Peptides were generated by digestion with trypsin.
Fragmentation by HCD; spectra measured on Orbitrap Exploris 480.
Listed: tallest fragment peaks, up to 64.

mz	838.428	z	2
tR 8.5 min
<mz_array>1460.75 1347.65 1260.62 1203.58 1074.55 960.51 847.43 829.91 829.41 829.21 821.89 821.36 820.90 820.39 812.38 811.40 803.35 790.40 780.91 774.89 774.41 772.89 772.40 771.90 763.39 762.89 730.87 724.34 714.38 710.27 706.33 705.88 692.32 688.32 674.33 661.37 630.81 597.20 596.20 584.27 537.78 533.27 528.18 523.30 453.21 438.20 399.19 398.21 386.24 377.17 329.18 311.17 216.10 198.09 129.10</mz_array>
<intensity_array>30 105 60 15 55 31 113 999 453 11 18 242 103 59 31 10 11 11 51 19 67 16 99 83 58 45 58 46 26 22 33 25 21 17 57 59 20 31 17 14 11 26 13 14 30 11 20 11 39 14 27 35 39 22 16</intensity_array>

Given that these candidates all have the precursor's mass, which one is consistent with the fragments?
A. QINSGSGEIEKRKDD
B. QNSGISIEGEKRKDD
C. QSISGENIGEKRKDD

Option C.

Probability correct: 90%
Assigned peaks: 377.17 y3; 533.27 y4; 661.37 y5; 790.40 y6; 847.43 y7; 960.51 y8; 1074.55 y9; 537.78 y9++; 1203.58 y10; 1260.62 y11; 630.81 y11++; 1347.65 y12; 674.33 y12++; 1460.75 y13; 730.87 y13++; 216.10 b2; 329.18 b3; 829.41 b8; 714.38 b13++; 771.90 b14++; 772.40 y6-H2O; 198.09 b2-H2O; 311.17 b3-H2O; 398.21 b4-H2O; 399.19 b4-NH3; 584.27 b6-H2O; 811.40 b8-H2O; 812.38 b8-NH3; 705.88 b13-NH3++; 762.89 b14-H2O++; 763.39 b14-NH3++; 829.91 precursor-NH3++